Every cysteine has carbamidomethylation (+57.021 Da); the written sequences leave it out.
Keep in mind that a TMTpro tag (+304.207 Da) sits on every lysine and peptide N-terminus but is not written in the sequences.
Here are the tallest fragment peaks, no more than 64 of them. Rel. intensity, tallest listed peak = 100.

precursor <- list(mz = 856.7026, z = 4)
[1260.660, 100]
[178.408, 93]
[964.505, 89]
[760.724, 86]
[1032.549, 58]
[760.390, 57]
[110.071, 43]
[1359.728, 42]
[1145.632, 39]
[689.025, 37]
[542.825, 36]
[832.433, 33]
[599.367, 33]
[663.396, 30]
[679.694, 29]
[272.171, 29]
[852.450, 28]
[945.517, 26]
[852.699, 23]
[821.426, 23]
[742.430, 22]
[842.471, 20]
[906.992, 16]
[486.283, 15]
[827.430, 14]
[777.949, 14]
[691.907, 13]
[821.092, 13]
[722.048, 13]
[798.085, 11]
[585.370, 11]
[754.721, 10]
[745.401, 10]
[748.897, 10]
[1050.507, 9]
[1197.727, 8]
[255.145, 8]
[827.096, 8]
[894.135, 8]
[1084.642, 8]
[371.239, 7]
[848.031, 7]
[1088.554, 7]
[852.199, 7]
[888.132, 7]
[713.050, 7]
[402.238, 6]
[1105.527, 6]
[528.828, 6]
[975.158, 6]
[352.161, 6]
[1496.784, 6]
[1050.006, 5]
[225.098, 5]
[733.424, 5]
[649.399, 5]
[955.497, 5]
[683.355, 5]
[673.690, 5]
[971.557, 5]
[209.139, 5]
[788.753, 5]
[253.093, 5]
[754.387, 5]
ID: RPGTSPALLQGTAEEDHVDLSLSCTLVPR - confident
PTMs: only the fixed ones
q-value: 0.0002
Source protein: Cyclin-dependent kinase inhibitor 1 (CDKN1A, P38936)
Species: Homo sapiens
Fragment assignments:
- 1260.660: y11
- 964.505: b16++
- 760.724: b19+++ isotope
- 1032.549: y9
- 760.390: b19+++
- 110.071: Imm-H
- 1359.728: y12
- 1145.632: y10
- 689.025: b17+++
- 542.825: b8++
- 832.433: y7
- 599.367: b9++
- 663.396: b10++
- 272.171: y2
- 852.450: precursor-NH3++++
- 945.517: y8
- 852.699: precursor-NH3++++ isotope
- 742.430: b12++
- 842.471: b14++
- 906.992: b15++
- 486.283: b7++
- 827.430: b21+++ isotope
- 777.949: b13++
- 691.907: b11++
- 722.048: b18+++
- 798.085: b20+++
- 585.370: y5
- 745.401: y6
- 748.897: y13++
- 1050.507: y19++ isotope
- 1197.727: b9
- 255.145: y2-NH3
- 827.096: b21+++
- 1084.642: b8
- 371.239: y3
- 852.199: precursor-H2O++++
- 402.238: b5++
- 1105.527: y20-NH3++
- 352.161: internal DHV
- 1496.784: y13
- 1050.006: y19++
- 225.098: internal DH-CO
- 733.424: b12-H2O++
- 955.497: b16-H2O++
- 971.557: b7
- 253.093: internal DH

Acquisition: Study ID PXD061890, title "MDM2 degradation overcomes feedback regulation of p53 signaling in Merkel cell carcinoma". Taxon: Homo sapiens. Protease: trypsin. The mass spectrometer used was Orbitrap Fusion Lumos, with HCD as the fragmentation method.